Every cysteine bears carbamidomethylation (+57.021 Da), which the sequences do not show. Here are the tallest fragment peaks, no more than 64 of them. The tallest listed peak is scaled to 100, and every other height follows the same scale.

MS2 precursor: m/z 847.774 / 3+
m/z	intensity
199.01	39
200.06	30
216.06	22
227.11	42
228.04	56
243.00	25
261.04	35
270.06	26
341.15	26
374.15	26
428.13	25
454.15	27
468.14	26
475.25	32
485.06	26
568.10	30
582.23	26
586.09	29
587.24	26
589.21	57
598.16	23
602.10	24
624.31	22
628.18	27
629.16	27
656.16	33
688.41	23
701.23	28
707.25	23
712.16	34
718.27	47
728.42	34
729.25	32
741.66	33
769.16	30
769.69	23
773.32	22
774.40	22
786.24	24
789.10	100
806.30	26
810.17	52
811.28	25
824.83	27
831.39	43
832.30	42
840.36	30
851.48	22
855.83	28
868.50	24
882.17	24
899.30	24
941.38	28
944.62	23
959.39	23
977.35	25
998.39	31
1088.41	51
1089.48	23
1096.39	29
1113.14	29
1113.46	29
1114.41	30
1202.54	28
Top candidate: IIN[+0.9840]GNTDGLVDINLEQLENTINK
Probability: 55%
Close rivals: IINGN[+0.9840]TDGLVDINLEQLENTINK (confidence 40%)
The site of the modification is ambiguous.
Organism: Trichodesmium erythraeum; Precursor neutral mass: 2540.300 Da
Peak annotations for the leading candidate: 261.04 = y2, 374.15 = y3, 475.25 = y4, 589.21 = y5, 718.27 = y6, 831.39 = y7, 959.39 = y8, 1088.41 = y9, 227.11 = b2, 786.24 = b8, 899.30 = b9, 998.39 = b10, 1113.46 = b11, 855.83 = b16++, 941.38 = y8-H2O, 199.01 = a2, 701.23 = y6-NH3 or a7, 1089.48 = y9 M+1

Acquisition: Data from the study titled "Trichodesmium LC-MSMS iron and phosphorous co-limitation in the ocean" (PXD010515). Biological source: Trichodesmium erythraeum IMS101. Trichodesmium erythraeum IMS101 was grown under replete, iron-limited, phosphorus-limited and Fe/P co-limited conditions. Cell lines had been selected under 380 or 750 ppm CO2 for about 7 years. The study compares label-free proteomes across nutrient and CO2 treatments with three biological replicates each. Conditions of this sample: strain: IMS101. Protease for the digest: trypsin. Note that the instrument was Orbitrap Fusion. Expect fragment mass errors of up to 0.5 m/z.